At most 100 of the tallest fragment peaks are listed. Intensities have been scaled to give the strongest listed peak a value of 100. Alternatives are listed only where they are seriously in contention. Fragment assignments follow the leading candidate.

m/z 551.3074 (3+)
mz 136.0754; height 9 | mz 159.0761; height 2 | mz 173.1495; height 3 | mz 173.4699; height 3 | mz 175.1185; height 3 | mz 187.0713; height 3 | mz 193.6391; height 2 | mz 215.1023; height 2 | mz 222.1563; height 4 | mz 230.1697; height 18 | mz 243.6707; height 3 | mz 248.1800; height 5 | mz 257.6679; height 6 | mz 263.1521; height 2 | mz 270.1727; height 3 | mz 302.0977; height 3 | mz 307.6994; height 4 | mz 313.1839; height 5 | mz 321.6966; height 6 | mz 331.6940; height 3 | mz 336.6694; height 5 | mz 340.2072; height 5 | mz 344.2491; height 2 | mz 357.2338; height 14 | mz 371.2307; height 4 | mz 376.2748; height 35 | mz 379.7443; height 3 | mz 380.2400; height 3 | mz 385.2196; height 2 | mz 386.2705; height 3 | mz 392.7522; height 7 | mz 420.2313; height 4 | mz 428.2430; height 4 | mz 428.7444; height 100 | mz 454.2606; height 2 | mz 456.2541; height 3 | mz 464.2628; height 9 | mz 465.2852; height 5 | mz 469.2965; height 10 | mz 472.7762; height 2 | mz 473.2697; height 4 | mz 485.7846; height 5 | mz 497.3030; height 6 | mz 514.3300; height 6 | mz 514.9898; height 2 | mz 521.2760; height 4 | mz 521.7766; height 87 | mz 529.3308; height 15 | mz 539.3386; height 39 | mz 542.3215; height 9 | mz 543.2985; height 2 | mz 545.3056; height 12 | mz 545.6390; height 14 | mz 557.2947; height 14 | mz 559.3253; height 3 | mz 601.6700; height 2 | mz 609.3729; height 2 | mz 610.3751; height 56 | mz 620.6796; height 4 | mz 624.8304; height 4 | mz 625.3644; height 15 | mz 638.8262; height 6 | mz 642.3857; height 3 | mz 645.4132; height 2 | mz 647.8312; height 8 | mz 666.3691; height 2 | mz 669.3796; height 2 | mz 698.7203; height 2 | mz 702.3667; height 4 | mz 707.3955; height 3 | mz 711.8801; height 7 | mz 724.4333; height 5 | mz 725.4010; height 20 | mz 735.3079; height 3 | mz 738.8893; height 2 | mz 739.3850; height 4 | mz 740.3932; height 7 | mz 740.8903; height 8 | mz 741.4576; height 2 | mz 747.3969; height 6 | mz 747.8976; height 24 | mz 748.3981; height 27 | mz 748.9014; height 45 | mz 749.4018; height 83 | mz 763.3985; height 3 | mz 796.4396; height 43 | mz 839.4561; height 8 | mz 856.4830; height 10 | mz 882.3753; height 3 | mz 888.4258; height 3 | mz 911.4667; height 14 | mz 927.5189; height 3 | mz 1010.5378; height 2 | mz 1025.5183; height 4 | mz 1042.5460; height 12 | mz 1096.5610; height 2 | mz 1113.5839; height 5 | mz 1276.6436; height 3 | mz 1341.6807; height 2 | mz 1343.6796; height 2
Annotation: 376.2748 y1 +K[TMT6plex], 539.3386 y2 +Y, 270.1727 y2^2, 610.3751 y3 +A, 725.4010 y4 +D, 796.4396 y5 +A, 911.4667 y6 +D, 1010.5378 y7 +V, 386.2705 b1 +[TMT6plex]-R, 193.6391 b1^2, 514.3300 b2 +Q, 257.6679 b2^2, 642.3857 b3 +Q, 321.6966 b3^2, 741.4576 b4 +V, 371.2307 b4^2, 856.4830 b5 +D, 428.7444 b5^2, 927.5189 b6 +A, 464.2628 b6^2, 1042.5460 b7 +D, 521.7766 b7^2, 1113.5839 b8 +A, 557.2947 b8^2, 1276.6436 b9 +Y, 638.8262 b9^2, 707.3955 y4-18, 497.3030 b2-17, 625.3644 b3-17, 313.1839 b3-17^2, 724.4333 b4-17, 839.4561 b5-17, 420.2313 b5-17^2, 1025.5183 b7-17, 1096.5610 b8-17, 545.3056 prec-18^3, 545.6390 prec-17^3, 159.0761 int(DA-28), 187.0713 int(DA), 215.1023 int(VD), 302.0977 int(DAD), 136.0754 imm. Y, 230.1697 cleaved tag
Proposed peptide: [TMT6plex]-RQQVDADAYK[TMT6plex]
Conf.: very high, 99%
Modified residues: a TMT 6/10/11-plex tag on the N-terminus and a TMT 6/10/11-plex tag on K10
Chemical formula: C66[13C]8H120N18[15N]2O22
Calculated monoisotopic mass: 1650.9095 Da
Intensity explained: 60%
Backbone bonds with an ion: 9 of 9
Protein match: Band 7 domain-containing protein (CTHT_0019930, G0S372)
Taxon: Chaetomium thermophilum
Order taken from the database: none

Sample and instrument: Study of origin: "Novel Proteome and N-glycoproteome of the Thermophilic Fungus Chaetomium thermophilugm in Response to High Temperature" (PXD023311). Sample species: Thermochaetoides thermophila. Digestion was done with trypsin. Precursors were fragmented using HCD; instrument: Q Exactive Plus.